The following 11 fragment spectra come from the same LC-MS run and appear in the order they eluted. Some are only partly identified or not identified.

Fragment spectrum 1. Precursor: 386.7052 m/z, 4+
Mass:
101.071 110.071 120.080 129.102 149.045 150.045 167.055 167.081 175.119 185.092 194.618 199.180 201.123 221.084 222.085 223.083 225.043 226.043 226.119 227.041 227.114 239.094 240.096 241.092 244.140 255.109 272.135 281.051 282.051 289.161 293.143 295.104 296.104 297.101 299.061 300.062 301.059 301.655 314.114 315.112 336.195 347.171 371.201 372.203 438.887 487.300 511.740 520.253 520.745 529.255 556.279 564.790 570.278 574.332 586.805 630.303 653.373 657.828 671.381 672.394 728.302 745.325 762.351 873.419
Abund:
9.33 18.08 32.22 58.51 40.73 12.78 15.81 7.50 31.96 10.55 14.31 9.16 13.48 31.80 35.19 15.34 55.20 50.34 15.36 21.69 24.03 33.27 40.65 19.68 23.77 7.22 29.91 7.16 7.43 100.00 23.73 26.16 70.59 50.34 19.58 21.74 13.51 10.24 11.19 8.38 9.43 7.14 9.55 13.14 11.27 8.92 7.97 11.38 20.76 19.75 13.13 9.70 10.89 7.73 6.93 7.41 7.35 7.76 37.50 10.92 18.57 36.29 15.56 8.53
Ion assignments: 101.071 (imm(Q)), 120.080 (imm(F)), 175.119 (y1+), 194.618 (y3++), 227.114 (b2-NH3+), 244.140 (b2+), 272.135 (y2-NH3+), 289.161 (y2+), 336.195 (y6++), 371.201 (y3-NH3+), 372.203 (b3+), 487.300 (y4+), 520.253 (b9-H2O++), 520.745 (b9-NH3++), 529.255 (b9++), 570.278 (b10-NH3++), 574.332 (y5+), 586.805 (y10++), 630.303 (b5+), 653.373 (y6-H2O+), 671.381 (y6+), 728.302 (b6-NH3+), 745.325 (b6+), 873.419 (b7+)
Hits:
  SRQQ(-nh3)FDKPSVVNR (moderate, 70%)
  SRQ(-nh3)QFDKPSVVNR (very weak, 5%)
The site of the modification is ambiguous.
Neutral mass: 1542.792 Da

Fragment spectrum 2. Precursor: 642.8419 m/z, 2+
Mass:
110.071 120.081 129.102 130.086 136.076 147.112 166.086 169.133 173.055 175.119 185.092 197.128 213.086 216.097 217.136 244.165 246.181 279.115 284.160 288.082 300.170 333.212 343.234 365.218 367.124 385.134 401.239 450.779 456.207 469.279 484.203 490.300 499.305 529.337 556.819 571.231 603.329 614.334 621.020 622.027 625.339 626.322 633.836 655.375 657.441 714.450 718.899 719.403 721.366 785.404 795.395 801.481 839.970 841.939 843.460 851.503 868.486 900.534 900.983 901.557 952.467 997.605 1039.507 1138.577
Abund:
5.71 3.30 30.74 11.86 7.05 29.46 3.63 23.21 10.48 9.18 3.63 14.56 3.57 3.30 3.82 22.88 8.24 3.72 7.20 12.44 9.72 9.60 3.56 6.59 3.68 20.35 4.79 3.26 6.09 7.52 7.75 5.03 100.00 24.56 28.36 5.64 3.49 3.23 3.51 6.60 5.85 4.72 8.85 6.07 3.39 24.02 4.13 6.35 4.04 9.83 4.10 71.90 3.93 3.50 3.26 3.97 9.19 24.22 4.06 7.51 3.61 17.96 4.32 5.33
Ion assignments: 129.102 (y1-H2O+), 130.086 (y1-NH3+), 147.112 (y1+), 169.133 (internal PV-CO), 173.055 (b2+), 185.092 (internal DP-CO), 197.128 (internal PV), 213.086 (internal DP), 246.181 (y2+), 284.160 (internal PVS), 288.082 (b3+), 333.212 (y3+), 367.124 (b4-H2O+), 385.134 (b4+), 450.779 (y9++), 456.207 (a5+), 469.279 (internal PVSGK), 484.203 (b5+), 490.300 (y10-H2O++), 499.305 (y10++), 529.337 (y5+), 556.819 (y11++), 571.231 (b6+), 614.334 (y12++), 633.836 (precursor-H2O++), 714.450 (y7+), 801.481 (y8+), 952.467 (b10+), 997.605 (y10+), 1039.507 (b11+), 1138.577 (b12+)
Hits:
  GDDPVSGKPVSVK (very strong, 99%)
Calculated monoisotopic mass: 1283.6721 Da
Error: -2.2 ppm
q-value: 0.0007
Protein's organism: Bacteroides intestinalis
Neutral mass: 1283.669 Da
Specificity: one end was not made by the enzyme

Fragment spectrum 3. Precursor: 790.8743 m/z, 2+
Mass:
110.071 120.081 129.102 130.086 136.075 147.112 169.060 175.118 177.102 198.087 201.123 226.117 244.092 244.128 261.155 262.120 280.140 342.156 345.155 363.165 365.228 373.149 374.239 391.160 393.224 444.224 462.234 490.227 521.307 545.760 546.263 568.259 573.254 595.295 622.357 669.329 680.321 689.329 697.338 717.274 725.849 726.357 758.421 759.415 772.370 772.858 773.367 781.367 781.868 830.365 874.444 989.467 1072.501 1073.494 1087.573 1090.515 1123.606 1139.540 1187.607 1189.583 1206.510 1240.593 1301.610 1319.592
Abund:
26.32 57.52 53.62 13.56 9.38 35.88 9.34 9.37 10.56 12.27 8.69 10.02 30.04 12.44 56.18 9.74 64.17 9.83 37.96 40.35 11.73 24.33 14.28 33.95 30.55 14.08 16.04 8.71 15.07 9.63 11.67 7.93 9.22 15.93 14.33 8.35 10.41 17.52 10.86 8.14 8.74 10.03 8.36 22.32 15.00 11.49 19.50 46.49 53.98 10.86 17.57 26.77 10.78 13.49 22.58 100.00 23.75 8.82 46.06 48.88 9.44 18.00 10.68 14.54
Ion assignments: 110.071 (imm(H)), 120.081 (imm(F)), 129.102 (y1-H2O+), 130.086 (y1-NH3+), 147.112 (y1+), 169.060 (b2-H2O+), 201.123 (internal VT), 244.092 (b3+), 244.128 (y2-NH3+), 261.155 (y2+), 262.120 (internal GGF), 363.165 (a4+), 373.149 (b4-H2O+), 374.239 (y3+), 391.160 (b4+), 462.234 (a5+), 490.227 (b5+), 521.307 (y4+), 545.760 (y9++), 546.263 (y9++ M+1), 595.295 (y10++), 622.357 (y5+), 697.338 (y12++), 725.849 (y13++), 759.415 (y6+), 781.367 (precursor-H2O++), 781.868 (precursor-H2O++ M+1), 874.444 (y7+), 989.467 (y8+), 1072.501 (y9-H2O+), 1073.494 (y9-NH3+), 1090.515 (y9+), 1189.583 (y10+), 1206.510 (b11+), 1319.592 (b12+)
Hits:
  EGGFVTDDHTFINK with an M+1 precursor (very strong, 99%)
Calculated monoisotopic mass: 1578.7314 Da
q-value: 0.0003
Neutral mass: 1579.734 Da (M+1 peak)

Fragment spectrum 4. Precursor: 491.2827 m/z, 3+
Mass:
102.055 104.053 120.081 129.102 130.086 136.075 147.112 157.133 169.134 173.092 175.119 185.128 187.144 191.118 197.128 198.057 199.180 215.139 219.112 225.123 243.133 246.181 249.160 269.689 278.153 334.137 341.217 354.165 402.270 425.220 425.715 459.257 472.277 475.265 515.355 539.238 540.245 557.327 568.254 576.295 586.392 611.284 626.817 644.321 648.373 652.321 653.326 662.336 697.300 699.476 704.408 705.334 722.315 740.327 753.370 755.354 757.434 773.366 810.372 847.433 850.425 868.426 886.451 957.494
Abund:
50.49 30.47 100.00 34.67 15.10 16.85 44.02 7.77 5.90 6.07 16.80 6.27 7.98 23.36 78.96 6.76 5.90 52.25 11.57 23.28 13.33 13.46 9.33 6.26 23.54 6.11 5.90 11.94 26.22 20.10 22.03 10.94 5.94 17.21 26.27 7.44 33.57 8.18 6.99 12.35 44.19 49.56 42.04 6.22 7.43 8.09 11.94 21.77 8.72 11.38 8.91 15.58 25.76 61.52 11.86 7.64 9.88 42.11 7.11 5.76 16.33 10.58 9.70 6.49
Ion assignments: 102.055 (imm(E)), 129.102 (y1-H2O+), 130.086 (y1-NH3+), 147.112 (y1+), 246.181 (y2+), 341.217 (internal ALGV), 402.270 (y4+), 472.277 (b4+), 515.355 (y5+), 586.392 (y6+), 644.321 (b6+), 699.476 (y7+), 755.354 (b7-H2O+), 773.366 (b7+), 886.451 (b8+), 957.494 (b9+)
Hits:
  KTLEN(deam)GEIALGVVK (strong, 95%)
Calculated monoisotopic mass: 1470.8294 Da
Error: -2.1 ppm
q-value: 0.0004
Protein's organism: Bacteroides intestinalis
Neutral mass: 1470.826 Da

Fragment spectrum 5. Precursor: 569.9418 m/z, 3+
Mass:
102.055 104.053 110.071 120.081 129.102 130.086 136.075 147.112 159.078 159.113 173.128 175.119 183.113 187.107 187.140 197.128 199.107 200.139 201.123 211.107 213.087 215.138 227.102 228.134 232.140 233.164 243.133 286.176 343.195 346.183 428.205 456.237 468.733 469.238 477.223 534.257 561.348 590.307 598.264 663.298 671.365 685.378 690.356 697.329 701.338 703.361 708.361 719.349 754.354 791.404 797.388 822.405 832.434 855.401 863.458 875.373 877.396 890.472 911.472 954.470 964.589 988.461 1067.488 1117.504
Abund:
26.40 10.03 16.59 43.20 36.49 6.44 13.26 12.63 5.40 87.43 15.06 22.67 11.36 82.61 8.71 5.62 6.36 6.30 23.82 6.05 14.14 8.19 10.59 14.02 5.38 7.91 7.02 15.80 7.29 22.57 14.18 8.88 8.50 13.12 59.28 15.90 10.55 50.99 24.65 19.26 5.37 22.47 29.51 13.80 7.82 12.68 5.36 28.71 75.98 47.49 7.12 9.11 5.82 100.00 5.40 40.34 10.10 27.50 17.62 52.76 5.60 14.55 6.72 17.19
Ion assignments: 102.055 (imm(E)), 104.053 (imm(M)), 120.081 (imm(F)), 175.119 (y1+), 232.140 (y2+), 346.183 (y3+), 477.223 (y4+), 534.257 (b4+), 590.307 (y5+), 663.298 (b5+), 701.338 (y6-H2O+), 719.349 (y6+), 832.434 (y7+), 875.373 (b7+), 988.461 (b8+), 1117.504 (b9+)
Hits:
  KFEEEPDLEIMNGR with an M+1 precursor (very strong, 99%)
Calculated monoisotopic mass: 1705.7981 Da
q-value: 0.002
Protein's organism: Bacteroides intestinalis
Neutral mass: 1706.804 Da (M+1 peak)

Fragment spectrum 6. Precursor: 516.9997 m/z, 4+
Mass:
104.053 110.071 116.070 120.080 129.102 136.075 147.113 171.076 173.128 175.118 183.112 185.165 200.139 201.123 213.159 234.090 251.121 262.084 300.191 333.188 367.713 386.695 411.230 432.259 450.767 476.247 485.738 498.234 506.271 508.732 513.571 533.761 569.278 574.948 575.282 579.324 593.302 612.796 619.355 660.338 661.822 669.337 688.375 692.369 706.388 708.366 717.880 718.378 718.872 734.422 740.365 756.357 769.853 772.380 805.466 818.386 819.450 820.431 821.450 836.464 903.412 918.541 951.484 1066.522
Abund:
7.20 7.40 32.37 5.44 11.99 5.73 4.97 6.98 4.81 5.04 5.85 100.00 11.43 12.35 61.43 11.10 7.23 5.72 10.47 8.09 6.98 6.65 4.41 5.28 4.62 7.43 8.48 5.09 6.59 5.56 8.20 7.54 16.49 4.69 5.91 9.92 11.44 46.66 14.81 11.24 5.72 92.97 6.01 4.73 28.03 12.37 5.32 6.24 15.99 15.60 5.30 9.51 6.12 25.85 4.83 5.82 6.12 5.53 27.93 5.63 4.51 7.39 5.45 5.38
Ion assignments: 104.053 (imm(M)), 120.080 (imm(F)), 129.102 (y1-H2O+), 136.075 (imm(Y)), 147.113 (y1+), 506.271 (y4+), 575.282 (y5-H2O+), 593.302 (y5+), 692.369 (y6+), 820.431 (y7+), 903.412 (y15-H2O++)
Hits:
  LQFEVNGFYM(ox)QVSDMIK (weak, 40%)
Neutral mass: 2063.970 Da

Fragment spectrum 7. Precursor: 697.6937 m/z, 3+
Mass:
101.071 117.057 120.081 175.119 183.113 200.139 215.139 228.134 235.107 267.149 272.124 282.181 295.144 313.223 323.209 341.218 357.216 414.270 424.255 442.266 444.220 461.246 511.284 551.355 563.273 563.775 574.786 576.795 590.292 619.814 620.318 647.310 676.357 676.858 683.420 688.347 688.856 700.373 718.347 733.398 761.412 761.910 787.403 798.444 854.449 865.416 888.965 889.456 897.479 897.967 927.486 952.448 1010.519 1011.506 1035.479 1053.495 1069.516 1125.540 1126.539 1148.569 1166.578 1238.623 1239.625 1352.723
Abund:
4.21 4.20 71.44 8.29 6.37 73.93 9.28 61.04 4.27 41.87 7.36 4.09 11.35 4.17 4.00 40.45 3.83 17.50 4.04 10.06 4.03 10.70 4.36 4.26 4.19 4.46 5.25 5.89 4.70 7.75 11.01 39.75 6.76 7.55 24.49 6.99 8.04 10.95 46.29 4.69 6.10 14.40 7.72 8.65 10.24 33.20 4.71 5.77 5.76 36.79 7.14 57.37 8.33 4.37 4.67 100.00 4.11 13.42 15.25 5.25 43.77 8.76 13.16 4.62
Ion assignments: 101.071 (imm(Q)), 120.081 (imm(F)), 175.119 (y1+), 228.134 (internal LGG), 267.149 (a2+), 295.144 (b2+), 341.218 (internal ILGG), 563.273 (y11++), 563.775 (y11++ M+1), 619.814 (y12++), 620.318 (y12++ M+1), 676.357 (y13++), 676.858 (y13++ M+1), 700.373 (y6+), 761.412 (y15++), 761.910 (y15++ M+1), 787.403 (y7+), 1011.506 (y9+), 1125.540 (y11+), 1126.539 (y11+ M+1), 1238.623 (y12+), 1239.625 (y12+ M+1)
Hits:
  FFSGQGLILGGSHSPNLNSR with an M+3 precursor (moderate, 70%)
  FFSGQ(deam)GLILGGSHSPNLNSR with an M+2 precursor (very weak, 20%)
Deamidation and a 13C precursor both add about 1 Da.
Neutral mass: 2090.059 Da (M+3 peak)

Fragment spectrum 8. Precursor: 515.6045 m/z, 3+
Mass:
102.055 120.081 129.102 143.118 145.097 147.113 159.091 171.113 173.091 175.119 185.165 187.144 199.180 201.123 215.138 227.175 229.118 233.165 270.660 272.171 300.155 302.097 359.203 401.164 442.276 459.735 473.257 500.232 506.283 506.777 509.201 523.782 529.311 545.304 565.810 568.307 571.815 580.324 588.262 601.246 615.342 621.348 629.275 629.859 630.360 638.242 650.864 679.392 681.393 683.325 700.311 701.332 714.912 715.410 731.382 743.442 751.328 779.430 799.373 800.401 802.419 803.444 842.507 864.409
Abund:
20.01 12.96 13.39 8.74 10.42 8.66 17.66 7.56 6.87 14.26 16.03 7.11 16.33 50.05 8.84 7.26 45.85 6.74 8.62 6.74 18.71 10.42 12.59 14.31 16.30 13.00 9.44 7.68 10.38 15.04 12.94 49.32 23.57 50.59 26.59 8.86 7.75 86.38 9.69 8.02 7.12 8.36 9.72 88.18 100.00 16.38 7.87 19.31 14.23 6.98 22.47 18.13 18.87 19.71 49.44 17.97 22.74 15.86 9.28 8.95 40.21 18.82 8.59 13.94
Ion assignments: 102.055 (imm(E)), 129.102 (y1-H2O+), 147.113 (y1+), 509.201 (y4+), 568.307 (b5+), 638.242 (y5+), 681.393 (b6+), 751.328 (y6+), 864.409 (y7+)
Hits:
  N(deam)KNPLIILESC(cam)DK (weak, 55%)
  NKN(deam)PLIILESC(cam)DK (very weak, 30%)
The site of the modification is ambiguous.
Neutral mass: 1543.792 Da

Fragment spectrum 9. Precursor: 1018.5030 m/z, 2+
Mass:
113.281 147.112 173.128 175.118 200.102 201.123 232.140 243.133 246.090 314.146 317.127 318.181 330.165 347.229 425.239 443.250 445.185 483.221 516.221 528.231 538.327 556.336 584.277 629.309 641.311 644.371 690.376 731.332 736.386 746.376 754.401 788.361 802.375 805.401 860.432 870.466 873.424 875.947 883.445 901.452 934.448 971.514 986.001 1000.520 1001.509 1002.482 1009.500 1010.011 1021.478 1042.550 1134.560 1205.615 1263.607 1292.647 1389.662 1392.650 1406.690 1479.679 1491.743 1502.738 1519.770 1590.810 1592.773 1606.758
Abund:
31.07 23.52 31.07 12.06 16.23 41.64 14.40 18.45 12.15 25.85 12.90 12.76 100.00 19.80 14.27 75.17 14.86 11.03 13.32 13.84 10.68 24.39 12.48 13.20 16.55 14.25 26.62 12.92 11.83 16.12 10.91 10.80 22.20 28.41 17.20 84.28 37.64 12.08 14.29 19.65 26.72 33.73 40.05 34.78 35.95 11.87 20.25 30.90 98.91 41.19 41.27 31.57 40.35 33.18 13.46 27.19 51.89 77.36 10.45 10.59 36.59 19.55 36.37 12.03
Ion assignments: 147.112 (y1+), 173.128 (a2+), 201.123 (b2+), 243.133 (internal IE), 330.165 (b3+), 347.229 (y3+), 425.239 (b4-H2O+), 443.250 (b4+), 538.327 (b5-H2O+), 556.336 (b5+), 690.376 (y7+), 731.332 (y14-H2O++), 754.401 (b7-H2O+), 805.401 (y8+), 883.445 (b8-H2O+), 901.452 (b8+), 934.448 (y9+), 1009.500 (precursor-NH3++), 1021.478 (y10+), 1134.560 (y11+), 1263.607 (y12+), 1392.650 (y13+), 1479.679 (y14+), 1592.773 (y15+)
Hits:
  SIEILSEEISEDGNTATVK with an M+1 precursor (weak, 50%)
  SIEIISEEISEDGNTATVK with an M+1 precursor (weak, 50%)
Mass alone cannot separate the I and L versions.
Neutral mass: 2034.991 Da (M+1 peak)

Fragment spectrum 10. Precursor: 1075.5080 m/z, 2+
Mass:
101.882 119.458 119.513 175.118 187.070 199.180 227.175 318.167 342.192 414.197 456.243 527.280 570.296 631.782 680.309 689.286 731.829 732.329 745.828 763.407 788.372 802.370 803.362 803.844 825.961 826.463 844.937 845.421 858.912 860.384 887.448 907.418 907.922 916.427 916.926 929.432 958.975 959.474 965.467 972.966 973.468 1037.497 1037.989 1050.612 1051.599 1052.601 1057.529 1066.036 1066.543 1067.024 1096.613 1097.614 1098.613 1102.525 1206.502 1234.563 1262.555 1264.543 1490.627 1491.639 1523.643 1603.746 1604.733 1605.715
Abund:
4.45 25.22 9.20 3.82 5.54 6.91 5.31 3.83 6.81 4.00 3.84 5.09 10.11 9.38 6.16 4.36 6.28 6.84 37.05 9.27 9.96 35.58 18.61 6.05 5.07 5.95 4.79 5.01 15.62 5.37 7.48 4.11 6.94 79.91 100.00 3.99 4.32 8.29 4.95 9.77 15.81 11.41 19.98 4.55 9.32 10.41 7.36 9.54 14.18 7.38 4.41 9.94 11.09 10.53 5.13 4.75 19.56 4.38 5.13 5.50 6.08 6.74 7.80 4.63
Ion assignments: 187.070 (y2-H2O+), 199.180 (a2+), 227.175 (b2+), 318.167 (y3+), 414.197 (internal LNDA), 456.243 (b4+), 527.280 (b5+), 570.296 (internal PMLLD), 631.782 (b11++), 680.309 (b12++), 745.828 (b13++), 763.407 (b7+), 802.370 (b14++), 858.912 (b15++), 887.448 (y8+), 907.418 (b16-H2O++), 907.922 (b16-NH3++), 916.427 (b16++), 916.926 (b16++ M+1), 965.467 (b9+), 972.966 (b17++), 973.468 (b17++ M+1), 1037.497 (b18++), 1102.525 (b10+), 1234.563 (a11+), 1262.555 (b11+), 1523.643 (y13+), 1603.746 (b14+), 1604.733 (y14-H2O+)
Hits:
  ILNDAVHSDHC(cam)PMLLDIEG with an M+1 precursor (very strong, 99%)
Calculated monoisotopic mass: 2147.9980 Da
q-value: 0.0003
Neutral mass: 2149.001 Da (M+1 peak)

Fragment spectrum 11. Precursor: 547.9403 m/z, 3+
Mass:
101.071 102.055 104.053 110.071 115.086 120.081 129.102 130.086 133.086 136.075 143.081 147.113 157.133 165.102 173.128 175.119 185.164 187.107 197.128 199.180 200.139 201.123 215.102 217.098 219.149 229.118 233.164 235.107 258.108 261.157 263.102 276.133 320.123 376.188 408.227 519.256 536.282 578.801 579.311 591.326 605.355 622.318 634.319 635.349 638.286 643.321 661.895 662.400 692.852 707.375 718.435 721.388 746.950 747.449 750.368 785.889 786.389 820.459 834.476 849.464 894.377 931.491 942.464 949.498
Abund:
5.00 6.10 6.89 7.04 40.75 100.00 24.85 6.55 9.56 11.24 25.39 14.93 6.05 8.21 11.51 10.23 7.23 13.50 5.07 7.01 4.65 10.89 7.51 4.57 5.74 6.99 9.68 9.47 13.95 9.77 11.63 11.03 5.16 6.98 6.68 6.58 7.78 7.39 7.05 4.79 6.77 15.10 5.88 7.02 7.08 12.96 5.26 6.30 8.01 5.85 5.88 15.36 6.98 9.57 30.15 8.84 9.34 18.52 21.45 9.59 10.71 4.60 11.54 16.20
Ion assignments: 101.071 (imm(Q)), 102.055 (imm(E)), 115.086 (a2+), 120.081 (imm(F)), 129.102 (y1-H2O+), 130.086 (y1-NH3+), 143.081 (b2+), 147.113 (y1+), 187.107 (internal DV-CO), 201.123 (internal VE-CO), 215.102 (internal DV), 229.118 (internal VE), 258.108 (b3+), 261.157 (y2+), 276.133 (internal QF), 408.227 (y3+), 519.256 (y4-NH3+), 536.282 (y4+), 578.801 (y10++), 634.319 (y11-H2O++), 635.349 (y5+), 643.321 (y11++), 692.852 (y12++), 750.368 (y13++), 785.889 (y14++), 786.389 (y14++ M+1), 894.377 (b9+), 942.464 (y8+)
Hits:
  AADVETLGDLVQFNK plus a sodium ion in place of a proton (+21.982 Da), site not determined (strong, 90%)
Neutral mass: 1640.799 Da

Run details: The protease used was trypsin. Which instrument and fragmentation? Orbitrap Exploris 480 and HCD.